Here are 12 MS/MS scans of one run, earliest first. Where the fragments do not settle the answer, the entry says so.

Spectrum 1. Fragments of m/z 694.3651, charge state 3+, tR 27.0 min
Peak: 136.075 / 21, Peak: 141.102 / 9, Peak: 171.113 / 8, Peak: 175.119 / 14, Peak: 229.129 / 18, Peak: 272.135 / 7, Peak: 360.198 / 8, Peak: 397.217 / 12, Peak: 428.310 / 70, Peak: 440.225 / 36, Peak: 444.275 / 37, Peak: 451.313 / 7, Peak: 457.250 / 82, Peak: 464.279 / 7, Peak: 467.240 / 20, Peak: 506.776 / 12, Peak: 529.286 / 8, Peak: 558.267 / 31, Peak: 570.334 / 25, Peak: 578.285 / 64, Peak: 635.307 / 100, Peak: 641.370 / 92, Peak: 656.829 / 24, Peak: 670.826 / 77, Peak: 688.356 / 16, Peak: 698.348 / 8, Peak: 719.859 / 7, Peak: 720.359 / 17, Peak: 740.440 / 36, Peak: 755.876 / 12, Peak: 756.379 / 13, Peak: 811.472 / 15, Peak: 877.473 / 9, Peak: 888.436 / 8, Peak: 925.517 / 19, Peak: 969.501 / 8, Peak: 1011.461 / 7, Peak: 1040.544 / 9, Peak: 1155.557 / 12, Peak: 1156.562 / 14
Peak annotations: 136.08: immonium Y, 171.11: int. AV, 175.12: y1, 229.13: y5²⁺, 272.14: y3-NH3, 360.20: y4, 440.23: y5-NH3, 457.25: y5, 570.33: y6, 578.29: b9²⁺, 635.31: b10²⁺, 641.37: y7, 670.83: b11²⁺, 688.36: precursor-NH3³⁺, 720.36: b12²⁺, 740.44: y8, 755.88: b13²⁺, 756.38: b13²⁺ 13C, 811.47: y9, 877.47: b7, 925.52: y10, 1040.54: b8, 1155.56: b9, 1156.56: b9 13C
Top hit: (itraq8)-GRGGSTGYDNAVALPAGGR selected as M+1
Match confidence: 99%

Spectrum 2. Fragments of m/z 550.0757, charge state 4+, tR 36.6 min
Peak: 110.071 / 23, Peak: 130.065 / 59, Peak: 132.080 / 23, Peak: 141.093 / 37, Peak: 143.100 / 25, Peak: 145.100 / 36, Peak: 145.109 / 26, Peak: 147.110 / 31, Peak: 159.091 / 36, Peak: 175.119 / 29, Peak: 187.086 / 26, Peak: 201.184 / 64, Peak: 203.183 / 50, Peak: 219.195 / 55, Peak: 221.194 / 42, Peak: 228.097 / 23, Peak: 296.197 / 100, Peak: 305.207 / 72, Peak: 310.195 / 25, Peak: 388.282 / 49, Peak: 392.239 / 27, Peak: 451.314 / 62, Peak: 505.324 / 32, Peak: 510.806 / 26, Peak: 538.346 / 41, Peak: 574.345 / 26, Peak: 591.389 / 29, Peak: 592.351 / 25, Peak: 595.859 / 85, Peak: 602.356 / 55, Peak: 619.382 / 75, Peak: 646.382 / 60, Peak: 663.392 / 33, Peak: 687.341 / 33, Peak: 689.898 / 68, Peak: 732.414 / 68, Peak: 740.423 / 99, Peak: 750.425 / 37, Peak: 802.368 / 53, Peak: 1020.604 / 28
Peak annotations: 159.09: immonium W, 175.12: y1, 310.20: b2²⁺, 510.81: y6²⁺, 591.39: a2, 595.86: y8²⁺, 602.36: b2-NH3, 619.38: b2, 646.38: y9²⁺, 689.90: y10²⁺, 740.42: y11²⁺, 1020.60: y6
Top hit: K(itraq8)WVTSTGIENIGK(itraq8)R
Match confidence: 95%

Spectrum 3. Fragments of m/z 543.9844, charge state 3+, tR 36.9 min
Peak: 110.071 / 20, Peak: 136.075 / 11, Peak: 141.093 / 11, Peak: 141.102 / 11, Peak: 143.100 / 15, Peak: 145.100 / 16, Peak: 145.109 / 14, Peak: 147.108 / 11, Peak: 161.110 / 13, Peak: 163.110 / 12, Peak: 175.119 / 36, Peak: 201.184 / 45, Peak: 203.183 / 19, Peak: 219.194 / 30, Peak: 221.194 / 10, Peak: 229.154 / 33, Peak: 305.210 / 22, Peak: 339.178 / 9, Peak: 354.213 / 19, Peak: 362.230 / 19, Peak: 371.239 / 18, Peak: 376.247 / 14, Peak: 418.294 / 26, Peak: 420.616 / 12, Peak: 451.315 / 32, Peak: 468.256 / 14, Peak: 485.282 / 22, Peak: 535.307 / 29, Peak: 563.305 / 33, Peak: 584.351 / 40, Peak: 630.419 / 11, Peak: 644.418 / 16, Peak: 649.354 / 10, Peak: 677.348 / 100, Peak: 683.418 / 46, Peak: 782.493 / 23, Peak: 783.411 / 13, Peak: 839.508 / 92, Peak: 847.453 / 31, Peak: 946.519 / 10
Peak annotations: 175.12: y1, 305.21: cleaved tag, 354.21: y3-NH3, 362.23: b1, 371.24: y3, 468.26: y4-NH3, 485.28: y4, 535.31: a3, 563.31: b3, 584.35: y5, 649.35: a4, 677.35: b4, 683.42: y6, 782.49: y7, 839.51: y8, 847.45: b6, 946.52: b7
Top hit: (itraq8)-GSNNIGVVVNPVR selected as M+1
Match confidence: 99%

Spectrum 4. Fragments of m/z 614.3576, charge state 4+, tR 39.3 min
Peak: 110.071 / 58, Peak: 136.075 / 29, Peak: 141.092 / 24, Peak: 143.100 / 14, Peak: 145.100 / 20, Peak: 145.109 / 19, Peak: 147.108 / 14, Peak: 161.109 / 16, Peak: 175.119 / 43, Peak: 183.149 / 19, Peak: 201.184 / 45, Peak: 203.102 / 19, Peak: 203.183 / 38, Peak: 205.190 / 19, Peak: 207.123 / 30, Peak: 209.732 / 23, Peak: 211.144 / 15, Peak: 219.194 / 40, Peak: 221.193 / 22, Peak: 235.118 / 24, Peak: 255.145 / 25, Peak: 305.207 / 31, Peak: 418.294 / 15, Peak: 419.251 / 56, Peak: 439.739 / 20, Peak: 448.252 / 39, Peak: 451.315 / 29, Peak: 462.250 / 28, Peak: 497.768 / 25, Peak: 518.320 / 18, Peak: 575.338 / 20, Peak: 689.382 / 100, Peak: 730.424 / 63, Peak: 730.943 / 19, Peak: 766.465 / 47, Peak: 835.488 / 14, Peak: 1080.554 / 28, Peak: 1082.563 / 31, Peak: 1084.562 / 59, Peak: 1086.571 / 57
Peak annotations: 110.07: immonium H, 175.12: y1, 183.15: int. PL-CO, 207.12: int. PH-CO, 211.14: int. PL, 235.12: int. PH, 255.15: y2-NH3, 419.25: b1, 462.25: b6²⁺, 497.77: b7²⁺, 518.32: b2, 575.34: b3, 689.38: b4, 730.42: y6, 730.94: y10²⁺, 766.47: y11²⁺
Top hit: (itraq8)-NVGNPHALGQK(itraq8)PLTFPR
Match confidence: 99%

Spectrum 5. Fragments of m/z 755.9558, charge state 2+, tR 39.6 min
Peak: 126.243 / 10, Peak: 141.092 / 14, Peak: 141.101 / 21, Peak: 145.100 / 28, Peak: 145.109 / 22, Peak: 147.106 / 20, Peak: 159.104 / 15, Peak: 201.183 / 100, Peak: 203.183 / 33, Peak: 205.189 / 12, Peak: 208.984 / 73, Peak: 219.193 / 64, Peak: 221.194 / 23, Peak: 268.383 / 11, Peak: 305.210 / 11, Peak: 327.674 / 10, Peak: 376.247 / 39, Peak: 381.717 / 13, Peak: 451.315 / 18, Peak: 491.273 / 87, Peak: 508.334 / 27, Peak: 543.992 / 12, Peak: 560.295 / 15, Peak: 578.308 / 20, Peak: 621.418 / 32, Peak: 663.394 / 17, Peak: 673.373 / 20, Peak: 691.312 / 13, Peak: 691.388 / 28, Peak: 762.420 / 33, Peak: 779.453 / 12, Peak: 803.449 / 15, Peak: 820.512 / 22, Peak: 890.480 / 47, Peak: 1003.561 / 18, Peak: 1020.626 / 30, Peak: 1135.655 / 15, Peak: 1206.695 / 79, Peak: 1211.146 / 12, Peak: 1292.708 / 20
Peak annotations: 305.21: cleaved tag, 376.25: b1, 451.32: y1, 491.27: b2, 508.33: y2, 560.30: b3-H2O, 578.31: b3, 621.42: y3, 663.39: a4, 673.37: b4-H2O, 691.39: b4, 762.42: b5, 820.51: y5, 890.48: b6, 1003.56: b7, 1020.63: y7, 1135.66: y8
Top hit: (itraq8)-AN(deam)SLAQLGK(itraq8)
Match confidence: 99%

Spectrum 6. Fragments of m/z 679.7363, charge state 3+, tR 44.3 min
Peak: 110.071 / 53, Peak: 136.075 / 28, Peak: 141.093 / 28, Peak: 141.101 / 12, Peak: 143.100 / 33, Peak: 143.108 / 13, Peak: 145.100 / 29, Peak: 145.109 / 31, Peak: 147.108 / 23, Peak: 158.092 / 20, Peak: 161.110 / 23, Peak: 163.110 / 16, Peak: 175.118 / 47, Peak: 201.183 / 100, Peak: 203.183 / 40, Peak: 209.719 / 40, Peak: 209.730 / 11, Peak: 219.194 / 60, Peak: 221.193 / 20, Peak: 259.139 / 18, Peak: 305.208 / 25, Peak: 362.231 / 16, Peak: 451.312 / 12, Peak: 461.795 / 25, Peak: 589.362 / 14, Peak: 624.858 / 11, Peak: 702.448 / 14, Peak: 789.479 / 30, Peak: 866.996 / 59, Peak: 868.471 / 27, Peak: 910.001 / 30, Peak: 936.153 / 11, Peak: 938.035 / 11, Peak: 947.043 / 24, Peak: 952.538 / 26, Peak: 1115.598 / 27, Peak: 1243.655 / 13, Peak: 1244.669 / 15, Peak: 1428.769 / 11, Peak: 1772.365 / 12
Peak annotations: 136.08: immonium Y, 158.09: y1-NH3, 175.12: y1, 259.14: y2-NH3, 305.21: cleaved tag, 362.23: b1, 461.80: b3²⁺, 589.36: y5, 624.86: b5²⁺, 702.45: y6, 789.48: y7, 952.54: y8, 1115.60: y9, 1243.66: y10, 1244.67: y10 13C
Top hit: (itraq8)-GK(itraq8)QYYSITVLTR
Match confidence: 99%

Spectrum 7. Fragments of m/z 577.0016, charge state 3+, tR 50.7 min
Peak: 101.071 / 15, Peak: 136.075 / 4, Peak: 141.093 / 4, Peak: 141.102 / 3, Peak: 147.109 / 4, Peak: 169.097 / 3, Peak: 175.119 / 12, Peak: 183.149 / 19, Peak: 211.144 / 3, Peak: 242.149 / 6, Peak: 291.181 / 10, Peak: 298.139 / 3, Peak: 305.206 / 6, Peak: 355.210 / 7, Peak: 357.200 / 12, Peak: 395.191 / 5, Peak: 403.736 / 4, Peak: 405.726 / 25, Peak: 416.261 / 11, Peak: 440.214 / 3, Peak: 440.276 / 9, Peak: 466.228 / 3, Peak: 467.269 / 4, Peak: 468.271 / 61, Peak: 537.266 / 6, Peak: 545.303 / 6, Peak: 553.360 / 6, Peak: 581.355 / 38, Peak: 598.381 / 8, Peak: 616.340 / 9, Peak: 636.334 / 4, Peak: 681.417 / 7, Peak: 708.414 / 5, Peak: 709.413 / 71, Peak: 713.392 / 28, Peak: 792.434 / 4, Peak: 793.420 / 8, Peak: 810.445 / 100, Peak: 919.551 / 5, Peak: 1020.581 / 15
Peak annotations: 101.07: immonium Q, 136.08: immonium Y, 141.10: int. PA-CO, 169.10: int. PA, 175.12: y1, 183.15: int. PL-CO, 211.14: int. PL, 242.15: int. LQ, 298.14: int. PAE, 357.20: y7²⁺, 395.19: int. PPAE, 405.73: y8²⁺, 416.26: y4, 440.21: int. PAEAA, 440.28: a1, 466.23: int. PPAEA, 468.27: b1, 537.27: int. PPAEAA, 545.30: y5, 553.36: a2, 581.36: b2, 616.34: y6, 681.42: a3, 709.41: b3, 713.39: y7, 792.43: y8-H2O, 793.42: y8-NH3, 810.45: y8, 919.55: b5, 1020.58: y10
Top hit: (itraq8)-YLQPLPPAEAAVR
Match confidence: 99%

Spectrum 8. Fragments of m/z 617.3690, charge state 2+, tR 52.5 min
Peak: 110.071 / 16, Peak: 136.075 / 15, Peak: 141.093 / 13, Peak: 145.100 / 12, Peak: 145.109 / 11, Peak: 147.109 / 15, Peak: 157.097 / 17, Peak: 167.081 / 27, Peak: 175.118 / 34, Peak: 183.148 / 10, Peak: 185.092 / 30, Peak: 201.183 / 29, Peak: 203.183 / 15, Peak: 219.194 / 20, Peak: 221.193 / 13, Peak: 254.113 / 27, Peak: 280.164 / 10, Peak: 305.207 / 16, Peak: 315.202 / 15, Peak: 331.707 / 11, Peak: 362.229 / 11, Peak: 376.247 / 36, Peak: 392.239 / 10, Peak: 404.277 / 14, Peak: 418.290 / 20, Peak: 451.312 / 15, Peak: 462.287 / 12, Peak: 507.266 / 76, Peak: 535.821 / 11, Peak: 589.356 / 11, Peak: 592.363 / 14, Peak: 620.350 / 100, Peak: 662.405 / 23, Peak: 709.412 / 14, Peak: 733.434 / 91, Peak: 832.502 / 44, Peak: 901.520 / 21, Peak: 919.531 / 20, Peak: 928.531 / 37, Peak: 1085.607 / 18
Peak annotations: 175.12: y1, 418.29: b1, 589.36: b4
Top hit: (itraq8)-LGGGGVSRAR
Match confidence: 30%
Runners-up: (itraq8)-GINWALVR selected as M+1 (confidence 5%)
The fragments do not clearly separate these candidates.

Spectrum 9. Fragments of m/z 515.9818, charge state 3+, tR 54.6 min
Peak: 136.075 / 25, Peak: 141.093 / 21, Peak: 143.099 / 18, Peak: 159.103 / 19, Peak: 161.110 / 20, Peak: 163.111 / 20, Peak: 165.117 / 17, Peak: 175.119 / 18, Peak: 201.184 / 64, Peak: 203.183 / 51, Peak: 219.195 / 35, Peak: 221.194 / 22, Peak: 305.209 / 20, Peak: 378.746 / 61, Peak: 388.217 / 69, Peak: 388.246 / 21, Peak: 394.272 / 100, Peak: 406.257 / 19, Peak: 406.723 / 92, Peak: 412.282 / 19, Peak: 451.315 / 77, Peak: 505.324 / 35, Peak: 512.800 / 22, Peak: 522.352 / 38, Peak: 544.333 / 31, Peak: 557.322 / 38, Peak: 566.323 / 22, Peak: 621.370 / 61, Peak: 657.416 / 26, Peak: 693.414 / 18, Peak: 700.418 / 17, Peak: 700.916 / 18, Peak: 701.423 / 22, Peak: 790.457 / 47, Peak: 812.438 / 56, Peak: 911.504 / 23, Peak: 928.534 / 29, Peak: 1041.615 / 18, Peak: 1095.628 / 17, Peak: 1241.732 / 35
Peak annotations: 305.21: cleaved tag, 406.26: b1, 451.32: y1, 505.32: b2, 512.80: y7-NH3²⁺, 522.35: y2, 657.42: b4-H2O, 812.44: b5, 911.50: b6, 928.53: y6, 1041.62: y7, 1095.63: b8
Top hit: (itraq8)-TVLGDVLAK(itraq8) with a sodium ion in place of a proton (+21.982 Da) (unlocalised)
Match confidence: 90%

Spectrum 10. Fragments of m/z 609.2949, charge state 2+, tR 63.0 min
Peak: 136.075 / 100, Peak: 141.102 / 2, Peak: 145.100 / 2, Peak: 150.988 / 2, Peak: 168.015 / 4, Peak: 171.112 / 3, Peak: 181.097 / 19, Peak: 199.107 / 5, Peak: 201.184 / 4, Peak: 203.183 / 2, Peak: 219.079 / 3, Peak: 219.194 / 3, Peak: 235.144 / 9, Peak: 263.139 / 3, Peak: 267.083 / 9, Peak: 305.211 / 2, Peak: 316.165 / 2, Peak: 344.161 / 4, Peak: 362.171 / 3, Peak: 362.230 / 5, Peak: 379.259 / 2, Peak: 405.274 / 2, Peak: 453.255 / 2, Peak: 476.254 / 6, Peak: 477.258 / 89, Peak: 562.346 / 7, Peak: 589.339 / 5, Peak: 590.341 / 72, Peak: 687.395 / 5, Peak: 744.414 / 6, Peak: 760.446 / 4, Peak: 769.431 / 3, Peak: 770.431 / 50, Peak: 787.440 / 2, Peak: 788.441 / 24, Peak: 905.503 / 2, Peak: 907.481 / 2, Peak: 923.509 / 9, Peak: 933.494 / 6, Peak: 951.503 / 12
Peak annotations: 136.08: immonium Y, 168.02: y1, 171.11: int. PT-CO, 181.10: int. PT-H2O, 199.11: int. PT, 235.14: int. YV-CO, 263.14: int. YV, 267.08: y2, 305.21: cleaved tag, 344.16: int. PTY-H2O, 362.17: int. PTY, 362.23: b1, 477.26: b2, 562.35: a3, 590.34: b3, 687.40: b4, 760.45: a5, 770.43: b5-H2O, 788.44: b5, 923.51: a6, 933.49: b6-H2O, 951.50: b6
Top hit: (itraq8)-GDIPTYVC(mmts)
Match confidence: 99%

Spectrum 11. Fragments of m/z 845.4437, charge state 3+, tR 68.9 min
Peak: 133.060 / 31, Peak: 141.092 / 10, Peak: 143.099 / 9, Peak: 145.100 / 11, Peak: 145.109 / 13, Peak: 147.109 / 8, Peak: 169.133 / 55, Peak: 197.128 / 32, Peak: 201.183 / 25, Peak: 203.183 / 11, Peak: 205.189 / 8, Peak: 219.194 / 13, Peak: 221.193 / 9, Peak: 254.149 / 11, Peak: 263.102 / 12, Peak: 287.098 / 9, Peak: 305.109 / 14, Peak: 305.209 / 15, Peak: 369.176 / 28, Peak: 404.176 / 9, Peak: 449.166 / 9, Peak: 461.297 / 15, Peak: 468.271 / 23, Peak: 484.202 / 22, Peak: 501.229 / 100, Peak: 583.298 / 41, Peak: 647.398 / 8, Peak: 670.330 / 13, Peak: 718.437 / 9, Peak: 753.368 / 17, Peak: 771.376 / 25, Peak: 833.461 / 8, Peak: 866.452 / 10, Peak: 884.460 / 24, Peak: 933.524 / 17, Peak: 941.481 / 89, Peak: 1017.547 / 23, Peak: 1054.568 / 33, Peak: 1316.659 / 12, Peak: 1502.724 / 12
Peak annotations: 133.06: y1, 169.13: int. PV-CO, 197.13: int. PV, 254.15: int. PVG, 263.10: int. FD, 287.10: y3-H2O, 305.11: y3, 305.21: cleaved tag, 369.18: int. PVGD, 404.18: y4, 449.17: int. FDAD, 468.27: b1, 484.20: y5-NH3, 501.23: y5, 583.30: b2, 647.40: int. DVK(itraq8), 670.33: b3, 718.44: int. ADVK(itraq8), 753.37: b4-H2O, 771.38: b4, 866.45: b5-H2O, 884.46: b5, 933.52: y6, 941.48: b6, 1017.55: b13²⁺, 1054.57: b7, 1316.66: b9, 1502.72: b11
Top hit: (itraq8)-YDSTLGIFDADVK(itraq8)PVGDN
Match confidence: 99%

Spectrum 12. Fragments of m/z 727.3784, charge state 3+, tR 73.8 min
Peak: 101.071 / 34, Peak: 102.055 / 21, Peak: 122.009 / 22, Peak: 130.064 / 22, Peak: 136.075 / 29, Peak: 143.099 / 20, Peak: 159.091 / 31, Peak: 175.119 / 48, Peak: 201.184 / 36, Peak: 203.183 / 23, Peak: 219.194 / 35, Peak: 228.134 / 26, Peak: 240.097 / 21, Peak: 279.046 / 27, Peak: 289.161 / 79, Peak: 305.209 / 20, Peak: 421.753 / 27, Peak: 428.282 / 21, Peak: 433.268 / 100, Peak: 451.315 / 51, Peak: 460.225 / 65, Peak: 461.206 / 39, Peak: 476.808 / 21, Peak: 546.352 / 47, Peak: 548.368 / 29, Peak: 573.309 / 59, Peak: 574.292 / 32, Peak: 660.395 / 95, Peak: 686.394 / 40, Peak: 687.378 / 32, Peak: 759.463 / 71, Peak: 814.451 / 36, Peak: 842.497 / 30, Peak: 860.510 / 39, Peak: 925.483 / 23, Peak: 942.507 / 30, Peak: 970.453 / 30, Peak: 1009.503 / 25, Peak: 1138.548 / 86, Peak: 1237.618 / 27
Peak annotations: 101.07: immonium Q, 102.06: immonium E, 175.12: y1, 228.13: int. IN, 279.05: int. C(mmts)E, 289.16: y2, 305.21: cleaved tag, 433.27: b1, 460.23: y4, 546.35: b2, 573.31: y5, 660.40: b3, 686.39: y6, 759.46: b4, 814.45: y7, 842.50: b5-H2O, 860.51: b5, 925.48: y8-NH3, 942.51: y8, 1009.50: b6, 1138.55: b7, 1237.62: b8
Top hit: (itraq8)-QINVTC(mmts)EVQQLLGNNR selected as M+1
Match confidence: 99%

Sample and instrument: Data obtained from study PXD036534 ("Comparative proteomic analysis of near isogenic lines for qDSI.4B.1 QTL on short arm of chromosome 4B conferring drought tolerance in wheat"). The sample is from Triticum aestivum. Sample details: strain: near-isogenic line pair qDSI.4B.1-8; material: flag leaf; time: 7 days after anthesis; fraction: 8. Digestion protease: trypsin. Tandem mass spectra were obtained on Q Exactive HF.